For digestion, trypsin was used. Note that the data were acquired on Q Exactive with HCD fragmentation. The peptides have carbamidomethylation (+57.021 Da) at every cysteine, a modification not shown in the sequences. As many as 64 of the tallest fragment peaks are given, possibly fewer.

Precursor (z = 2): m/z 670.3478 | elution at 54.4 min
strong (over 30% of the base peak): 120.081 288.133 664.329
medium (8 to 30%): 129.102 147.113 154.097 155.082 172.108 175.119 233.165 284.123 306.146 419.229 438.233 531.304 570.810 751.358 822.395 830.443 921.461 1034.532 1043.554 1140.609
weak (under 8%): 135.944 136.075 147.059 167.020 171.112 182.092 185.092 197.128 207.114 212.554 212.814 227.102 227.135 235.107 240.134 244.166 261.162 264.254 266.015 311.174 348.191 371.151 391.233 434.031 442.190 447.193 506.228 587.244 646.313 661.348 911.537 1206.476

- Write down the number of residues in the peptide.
  Length: 13 residues.

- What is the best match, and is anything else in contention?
  ASFLVASPEGYAK
Chance of being right: 99%

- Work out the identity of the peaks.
  147.113 y1 | 438.233 y4 | 664.329 y6 | 751.358 y7 | 822.395 y8 | 921.461 y9 | 1034.532 y10 | 306.146 b3 | 419.229 b4 | 129.102 y1-H2O | 646.313 y6-H2O | 288.133 b3-H2O | 391.233 a4 | 661.348 precursor-H2O(2+) | 171.112 internal VA | 185.092 internal SP | 207.114 internal SF-CO | 227.102 internal PE | 235.107 internal SF | 284.123 internal PEG | 348.191 internal SFL | 120.081 imm(F) | 136.075 imm(Y)